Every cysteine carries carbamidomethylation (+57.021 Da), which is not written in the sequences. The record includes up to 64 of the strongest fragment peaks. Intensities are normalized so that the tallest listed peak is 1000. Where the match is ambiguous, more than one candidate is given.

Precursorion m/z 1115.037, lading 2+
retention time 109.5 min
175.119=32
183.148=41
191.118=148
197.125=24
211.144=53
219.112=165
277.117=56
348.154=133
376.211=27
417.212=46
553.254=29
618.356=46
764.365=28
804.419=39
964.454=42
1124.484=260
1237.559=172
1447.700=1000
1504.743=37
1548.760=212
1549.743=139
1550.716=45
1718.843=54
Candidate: AFEYGLTPIICCGETLTQR (prob. 99%)
Calculated mass: 2228.0606 Da
Backbone bonds with an ion: 11 of 18
Observed mass: 2228.059 Da
Assigned peaks:
- 175.119: y1
- 183.148: int. PI-CO
- 191.118: a2
- 211.144: int. PI
- 219.112: b2
- 277.117: int. FE
- 348.154: b3
- 618.356: y5
- 764.365: b7-H2O
- 804.419: y7
- 964.454: y8
- 1124.484: y9
- 1237.559: y10
- 1447.700: y12
- 1548.760: y13
- 1718.843: y15

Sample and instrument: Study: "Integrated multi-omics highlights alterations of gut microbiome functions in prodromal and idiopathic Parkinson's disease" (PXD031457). Sample conditions: organism: human gut metagenome; material: feces. Cleavage enzyme: trypsin. Spectra from Q Exactive HF.